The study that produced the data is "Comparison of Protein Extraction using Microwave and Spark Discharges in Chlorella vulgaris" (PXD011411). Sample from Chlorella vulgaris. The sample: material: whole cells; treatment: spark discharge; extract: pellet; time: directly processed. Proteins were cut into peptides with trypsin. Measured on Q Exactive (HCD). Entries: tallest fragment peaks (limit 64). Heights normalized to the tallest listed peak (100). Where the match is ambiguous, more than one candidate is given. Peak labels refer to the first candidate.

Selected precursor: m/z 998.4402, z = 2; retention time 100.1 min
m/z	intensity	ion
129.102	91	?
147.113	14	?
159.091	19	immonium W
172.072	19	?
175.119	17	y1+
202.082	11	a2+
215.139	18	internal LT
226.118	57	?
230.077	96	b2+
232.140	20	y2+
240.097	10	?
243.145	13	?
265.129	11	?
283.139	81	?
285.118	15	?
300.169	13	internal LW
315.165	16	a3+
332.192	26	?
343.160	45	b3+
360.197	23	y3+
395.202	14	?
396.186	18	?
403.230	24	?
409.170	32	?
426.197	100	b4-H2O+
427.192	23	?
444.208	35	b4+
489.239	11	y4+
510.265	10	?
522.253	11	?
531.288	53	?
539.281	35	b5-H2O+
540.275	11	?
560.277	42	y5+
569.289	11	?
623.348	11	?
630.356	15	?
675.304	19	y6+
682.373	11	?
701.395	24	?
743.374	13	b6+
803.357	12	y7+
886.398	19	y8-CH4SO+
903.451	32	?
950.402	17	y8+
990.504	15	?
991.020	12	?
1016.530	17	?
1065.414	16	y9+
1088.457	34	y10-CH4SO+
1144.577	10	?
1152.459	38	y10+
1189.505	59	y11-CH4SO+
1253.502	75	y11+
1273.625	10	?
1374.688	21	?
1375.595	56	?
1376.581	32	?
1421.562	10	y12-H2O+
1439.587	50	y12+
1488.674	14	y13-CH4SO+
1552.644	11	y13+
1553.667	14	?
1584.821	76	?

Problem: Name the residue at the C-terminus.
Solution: Arginine, symbol R.

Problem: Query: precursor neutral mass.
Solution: With 1.00728 as the proton mass, (m/z − 1.00728) × 2 = 1994.866 Da.

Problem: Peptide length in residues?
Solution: 17 residues in total.

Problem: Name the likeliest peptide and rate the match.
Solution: DNLTLWTSDM(+15.99)QDAEQGR
Reliability: confident, 99%

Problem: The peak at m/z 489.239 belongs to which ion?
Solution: You are looking at y4+ at m/z 489.239, which corresponds to the last 4 residues (EQGR), charge 1+.

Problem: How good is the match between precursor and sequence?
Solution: The expected m/z is 998.4393, making the error +0.9 ppm.

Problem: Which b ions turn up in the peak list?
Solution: b2, b3, b4 and b6.

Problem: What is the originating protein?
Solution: 14-3-3 domain-containing protein (D9Q98_001831, A0A9D4TVA7), residues 230 to 246.